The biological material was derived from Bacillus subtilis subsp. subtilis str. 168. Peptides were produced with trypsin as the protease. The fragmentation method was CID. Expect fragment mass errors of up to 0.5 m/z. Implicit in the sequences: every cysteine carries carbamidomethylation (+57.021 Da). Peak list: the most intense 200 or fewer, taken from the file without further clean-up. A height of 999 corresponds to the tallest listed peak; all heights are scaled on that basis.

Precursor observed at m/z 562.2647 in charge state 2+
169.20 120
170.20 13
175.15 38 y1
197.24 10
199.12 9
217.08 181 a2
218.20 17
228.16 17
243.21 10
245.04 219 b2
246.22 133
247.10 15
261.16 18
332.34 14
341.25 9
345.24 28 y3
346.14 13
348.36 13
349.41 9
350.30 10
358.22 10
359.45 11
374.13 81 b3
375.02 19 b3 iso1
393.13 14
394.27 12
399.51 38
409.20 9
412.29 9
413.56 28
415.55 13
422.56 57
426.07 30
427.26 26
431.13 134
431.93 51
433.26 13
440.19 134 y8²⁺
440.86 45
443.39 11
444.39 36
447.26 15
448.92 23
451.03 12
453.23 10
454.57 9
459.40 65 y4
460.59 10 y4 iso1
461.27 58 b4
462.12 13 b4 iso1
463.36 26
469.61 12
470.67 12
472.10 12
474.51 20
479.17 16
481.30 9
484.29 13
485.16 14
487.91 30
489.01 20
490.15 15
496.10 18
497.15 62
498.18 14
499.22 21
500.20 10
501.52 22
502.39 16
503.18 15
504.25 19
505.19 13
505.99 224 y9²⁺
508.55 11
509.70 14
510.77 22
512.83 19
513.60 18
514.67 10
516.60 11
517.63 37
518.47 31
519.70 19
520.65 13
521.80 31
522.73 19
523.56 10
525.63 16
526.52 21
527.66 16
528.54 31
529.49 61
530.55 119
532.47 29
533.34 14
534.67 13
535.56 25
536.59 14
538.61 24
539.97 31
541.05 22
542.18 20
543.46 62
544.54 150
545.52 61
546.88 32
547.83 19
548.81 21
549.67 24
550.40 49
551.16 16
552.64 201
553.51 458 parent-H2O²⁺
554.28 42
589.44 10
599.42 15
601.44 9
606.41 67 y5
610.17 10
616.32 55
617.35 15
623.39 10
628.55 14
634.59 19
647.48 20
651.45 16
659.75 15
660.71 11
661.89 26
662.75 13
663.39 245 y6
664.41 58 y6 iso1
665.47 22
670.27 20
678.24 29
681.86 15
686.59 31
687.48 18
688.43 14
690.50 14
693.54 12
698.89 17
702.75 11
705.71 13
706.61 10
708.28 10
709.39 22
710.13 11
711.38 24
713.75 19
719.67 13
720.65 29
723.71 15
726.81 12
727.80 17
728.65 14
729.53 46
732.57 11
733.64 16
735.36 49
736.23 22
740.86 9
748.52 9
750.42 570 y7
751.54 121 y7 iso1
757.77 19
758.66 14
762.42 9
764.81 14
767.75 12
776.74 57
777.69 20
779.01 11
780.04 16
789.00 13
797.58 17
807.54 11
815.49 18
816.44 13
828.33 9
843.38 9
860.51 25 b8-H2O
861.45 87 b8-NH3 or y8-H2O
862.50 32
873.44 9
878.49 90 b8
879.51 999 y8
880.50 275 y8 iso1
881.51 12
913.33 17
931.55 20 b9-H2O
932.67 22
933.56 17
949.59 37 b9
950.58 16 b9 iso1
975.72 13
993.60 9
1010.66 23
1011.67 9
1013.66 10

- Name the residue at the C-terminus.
  Arginine, i.e. R.

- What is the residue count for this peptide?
  The peptide is 10 residues long.

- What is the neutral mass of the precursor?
  1122.515 Da, obtained as 2 × (m/z − 1.00728).

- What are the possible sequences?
  LMESGM[Oxidation]NVAR
How sure: very strong

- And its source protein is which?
  Pyruvate kinase (pyk, P80885), residues 23 to 32.

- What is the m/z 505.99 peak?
  At m/z 505.99: y9²⁺, corresponding to the last 9 residues (MESGMNVAR), charge 2+.

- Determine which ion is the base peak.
  m/z: 879.51 | Ion: y8 | Description: the last 8 residues (ESGMNVAR), charge 1+